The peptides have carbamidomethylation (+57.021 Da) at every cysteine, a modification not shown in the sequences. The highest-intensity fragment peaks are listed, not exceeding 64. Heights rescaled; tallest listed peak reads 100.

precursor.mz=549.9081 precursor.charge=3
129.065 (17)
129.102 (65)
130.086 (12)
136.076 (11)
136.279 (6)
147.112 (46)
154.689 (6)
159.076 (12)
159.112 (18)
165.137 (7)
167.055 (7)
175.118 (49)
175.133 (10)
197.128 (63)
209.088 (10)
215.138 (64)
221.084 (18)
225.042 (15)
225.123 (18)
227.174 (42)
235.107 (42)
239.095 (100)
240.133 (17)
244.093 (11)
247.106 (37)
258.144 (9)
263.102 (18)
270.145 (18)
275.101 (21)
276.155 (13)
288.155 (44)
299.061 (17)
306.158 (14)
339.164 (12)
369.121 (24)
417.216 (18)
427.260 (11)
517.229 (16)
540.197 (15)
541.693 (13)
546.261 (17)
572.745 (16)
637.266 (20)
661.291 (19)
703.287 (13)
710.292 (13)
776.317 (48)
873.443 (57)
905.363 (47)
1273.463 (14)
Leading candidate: EINEEKEDDEQNR [almost certain, 99%]
Modifications: none | Calculated mass: 1646.7020 Da | Precursor error: +0.3 ppm | Share of listed intensity explained: 29% | Cleavages seen: 8 of 12 | From protein: Palmdelphin (PALMD, Q9NP74) | Position in protein: 158-170 | Order not shown by the fragments: E1-I2, N3-E5, Q11-N12
Peaks accounted for: y1 175.118 | a2 215.138 | b2-H2O 225.123 | b3-H2O 339.164 | y3 417.216 | y8++ 517.229 | y4 546.261 | y9-H2O++ 572.745 | y10-H2O++ 637.266 | y5 661.291 | y11++ 703.287 | y6 776.317 | y7 905.363

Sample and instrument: The sample was prepared from Homo sapiens. Conditions of this sample: material: omental adipose tissue; method: label-free, Q Exactive. Peptides were produced with trypsin as the protease. Acquired with HCD fragmentation.